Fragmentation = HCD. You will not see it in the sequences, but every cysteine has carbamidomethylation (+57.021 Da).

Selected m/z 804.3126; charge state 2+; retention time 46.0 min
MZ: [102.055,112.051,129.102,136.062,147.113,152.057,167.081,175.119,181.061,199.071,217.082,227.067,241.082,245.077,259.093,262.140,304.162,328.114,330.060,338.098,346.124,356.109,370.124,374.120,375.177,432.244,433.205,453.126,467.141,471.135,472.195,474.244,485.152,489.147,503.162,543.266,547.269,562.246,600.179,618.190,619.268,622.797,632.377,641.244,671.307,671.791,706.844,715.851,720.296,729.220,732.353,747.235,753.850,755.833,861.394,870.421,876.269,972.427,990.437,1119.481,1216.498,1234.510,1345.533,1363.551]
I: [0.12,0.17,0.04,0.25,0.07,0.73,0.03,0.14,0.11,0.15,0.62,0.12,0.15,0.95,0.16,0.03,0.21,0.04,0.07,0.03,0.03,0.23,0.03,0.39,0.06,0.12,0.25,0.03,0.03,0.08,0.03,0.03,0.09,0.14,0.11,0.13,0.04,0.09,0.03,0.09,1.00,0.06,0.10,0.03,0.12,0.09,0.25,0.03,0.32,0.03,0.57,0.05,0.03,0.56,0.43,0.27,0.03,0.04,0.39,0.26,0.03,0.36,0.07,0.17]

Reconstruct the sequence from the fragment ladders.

The precursor ion (m/z 804.3126, charge 2+) has a neutral mass of 1606.611 Da.

y ions: C-terminus first, starting mass water plus a proton (19.018):
y1 175.119: +156.101 = R
y2 304.162: +129.043 = E
y3 433.205: +129.043 = E
y4 562.246: +129.041 = E
y5 619.268: +57.022 = G
y6 732.353: +113.085 = L/I
y7 861.394: +129.041 = E
y8 990.437: +129.043 = E
y9 1119.481: +129.044 = E
y10 1234.510: +115.029 = D
y11 1363.551: +129.041 = E
Step from the last y ion to MH+: 244.07 = a gap that may be D + E (this step gives no order)

b series, reading in from the N-terminus, initial value a proton (1.007):
b2 245.077: +244.070 = a gap that may be D + E, or M(+15.99) + P (this step gives no order)
b3 374.120: +129.043 = E
b4 489.147: +115.027 = D
b5 618.190: +129.043 = E
b6 747.235: +129.045 = E
b7 876.269: +129.034 = E

Partial sequence: [gap 244.070]EDEEELGEEER. L is written for L/I.

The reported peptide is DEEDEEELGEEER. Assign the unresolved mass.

DE accounts for the 244.070 gap (calc. 244.070).
Its calculated mass is 1606.612 Da, and the precursor gives 1606.611.

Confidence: very strong, 99%
Fragment annotation: 619.268 y5; 245.077 b2; 217.082 a2; 732.353 y6; 861.394 y7; 990.437 y8; 374.120 b3; 1234.510 y10; 1119.481 y9; 433.205 y3; 356.109 b3-18; 304.162 y2; 1363.551 y11; 259.093 internal-EE; 241.082 internal-EE-18; 489.147 b4; 175.119 y1; 102.055 imm. E; 227.067 b2-18; 503.162 internal-EEDE; 618.190 b5; 562.246 y4; 471.135 b4-18; 1345.533 y11-18; 747.235 b6; 972.427 y8-18; 876.269 b7; 729.220 b6-18; 600.179 b5-18; 346.124 a3; 1216.498 y10-18